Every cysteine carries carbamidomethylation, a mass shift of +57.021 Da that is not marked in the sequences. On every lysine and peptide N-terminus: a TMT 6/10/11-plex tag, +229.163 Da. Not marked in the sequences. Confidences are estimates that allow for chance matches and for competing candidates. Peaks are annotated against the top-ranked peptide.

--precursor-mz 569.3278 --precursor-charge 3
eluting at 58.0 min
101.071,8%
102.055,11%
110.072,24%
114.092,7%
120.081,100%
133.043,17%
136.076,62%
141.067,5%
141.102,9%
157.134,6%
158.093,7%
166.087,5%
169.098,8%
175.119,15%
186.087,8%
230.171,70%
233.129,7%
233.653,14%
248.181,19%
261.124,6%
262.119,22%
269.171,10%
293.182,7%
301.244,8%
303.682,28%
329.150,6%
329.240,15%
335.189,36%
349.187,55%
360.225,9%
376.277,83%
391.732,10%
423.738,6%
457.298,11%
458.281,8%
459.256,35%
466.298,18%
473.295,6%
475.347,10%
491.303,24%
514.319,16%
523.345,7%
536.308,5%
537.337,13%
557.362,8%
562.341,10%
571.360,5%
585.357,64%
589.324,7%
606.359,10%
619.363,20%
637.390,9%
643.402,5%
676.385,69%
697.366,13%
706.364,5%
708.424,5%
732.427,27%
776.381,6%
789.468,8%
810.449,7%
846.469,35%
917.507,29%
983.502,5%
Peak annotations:
F immonium	120.081
y1	376.277
intact tag	230.171
y5	676.385
b4	585.357
b6	846.469
b7	917.507
b5	732.427
y2	491.303
internal-FN	262.119
y4	619.363
b3	514.319
b1	329.240
b2	457.298
y3	562.341
a1	301.244
internal-QG	186.087
a4	557.362
Q immonium	101.071
y6	789.468
internal-QG-CO	158.093
y2-H2O	473.295
Possible sequences:
1. VQGAFNALGGADK: near certain, 99%
Monoisotopic mass: 1704.9565 Da; Share of listed intensity explained: 54%; Bond coverage: 12 of 12; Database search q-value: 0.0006; From protein: Endoplasmic reticulum-Golgi intermediate compartment protein (ERGIC1, A0A669EVY5); Observed mass: 1704.962 Da

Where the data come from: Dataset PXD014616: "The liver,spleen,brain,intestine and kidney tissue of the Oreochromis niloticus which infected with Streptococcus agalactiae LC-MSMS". The specimen is from Oreochromis niloticus niloticus. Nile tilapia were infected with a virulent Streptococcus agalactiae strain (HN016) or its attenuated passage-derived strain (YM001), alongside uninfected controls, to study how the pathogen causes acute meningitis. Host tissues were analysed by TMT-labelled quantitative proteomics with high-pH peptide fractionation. Sample conditions: fraction: 5. Protein cleavage by trypsin. Tandem mass spectra were obtained on Q Exactive by means of HCD fragmentation.